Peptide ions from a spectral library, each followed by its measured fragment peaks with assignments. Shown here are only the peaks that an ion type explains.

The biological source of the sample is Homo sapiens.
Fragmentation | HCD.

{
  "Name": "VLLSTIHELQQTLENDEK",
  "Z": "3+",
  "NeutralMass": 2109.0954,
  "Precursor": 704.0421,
  "mz": [147.113,173.128,185.165,201.123,213.160,251.150,258.143,267.108,276.156,380.194,391.179,439.230,505.227,616.254,634.265,733.841,742.350,747.351,794.439,848.400,884.424,892.934,940.468,940.970,949.478,959.425,976.444,997.512,1087.494,1104.521,1217.595,1328.626,1346.664,1483.697],
  "intensity": [0.115,0.080,1.000,0.037,0.617,0.085,0.141,0.074,0.160,0.036,0.086,0.080,0.239,0.084,0.312,0.075,0.203,0.221,0.119,0.216,0.118,0.228,0.112,0.193,0.526,0.104,0.156,0.039,0.073,0.112,0.118,0.037,0.039,0.139],
  "annotation": ["y1","int LS-CO","a2","int LS","b2","int IH","y2-H2O","int HE","y2","int IHE","y3","int STIH","y4","y5-H2O","y5","y12-NH3++","y12++","y6","b14-H2O++","y7","y15-NH3++","y15++","y16-H2O++","y16-NH3++","y16++","y8-NH3","y8","y17-NH3++","y9-NH3","y9","y10","y11-H2O","y11","y12"]
}
Estimated confidence: very strong

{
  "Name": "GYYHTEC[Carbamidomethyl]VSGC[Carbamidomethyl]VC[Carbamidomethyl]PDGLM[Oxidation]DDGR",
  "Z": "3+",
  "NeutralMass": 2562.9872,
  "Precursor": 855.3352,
  "mz": [110.071,133.043,136.075,175.119,213.085,232.139,260.105,347.167,404.155,462.194,464.211,496.210,549.217,567.220,576.226,715.329,751.299,779.332,894.353,911.332,927.411,991.413,1010.392,1087.445,1134.414,1151.431,1154.459,1314.478],
  "intensity": [0.061,0.421,0.218,0.141,0.040,0.288,0.145,0.056,0.040,0.052,0.059,0.523,0.165,0.045,0.362,0.064,0.067,0.194,0.086,0.065,0.386,1.000,0.223,0.070,0.052,0.224,0.063,0.157],
  "annotation": ["immonium H","immonium C(cam)","immonium Y","y1","int PD","y2","int C[Carbamidomethyl]V","y3","int C[Carbamidomethyl]VSG","y4","y9-CH4SO++","y9++","b9++","y10-H2O++","y10++","y7-CH4SO","b6","y7","y8","b7","y9-CH4SO","y9","b8","y10-CH4SO","y10-NH3","y10","b10","b11"]
}
Estimated confidence: very strong

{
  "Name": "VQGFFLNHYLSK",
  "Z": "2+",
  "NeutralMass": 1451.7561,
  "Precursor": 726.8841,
  "mz": [110.071,120.080,129.102,130.086,136.075,147.112,173.128,200.139,201.122,211.106,228.134,234.144,285.154,333.155,347.227,414.216,510.291,613.320,647.344,668.344,668.835,669.339,761.388,874.464,1021.543,1225.635],
  "intensity": [0.139,0.593,0.406,0.060,0.745,0.207,0.089,0.070,0.096,0.185,0.892,0.597,0.463,0.085,0.119,0.088,0.118,0.349,0.335,0.137,0.354,0.367,0.118,0.140,0.503,1.000],
  "annotation": ["immonium H","immonium F","y1-H2O","y1-NH3","immonium Y","y1","int LS-CO","a2","int LS","b2-NH3","b2","y2","b3","int QGF","y3","b4-H2O","y4","y10++","y5","y11-H2O++","y11-NH3++","y11-NH3++ iso1","y6","y7","y8","y10"]
}
Estimated confidence: very strong

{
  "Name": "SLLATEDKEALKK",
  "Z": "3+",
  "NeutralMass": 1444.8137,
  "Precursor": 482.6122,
  "mz": [129.102,130.086,147.112,157.133,173.128,185.128,201.123,314.204,459.329,531.294,566.814,588.372,614.354,614.848,623.355,716.464,831.485,960.535,1061.579],
  "intensity": [0.266,0.088,0.101,0.076,1.000,0.021,0.161,0.019,0.019,0.209,0.314,0.017,0.039,0.036,0.599,0.027,0.027,0.029,0.023],
  "annotation": ["y1-H2O","y1-NH3","y1","int LA-CO","a2","int LA","b2","b3","y4","y9++","y10++","y5","y11-H2O++","y11-NH3++","y11++","y6","y7","y8","y9"]
}
Estimated confidence: very strong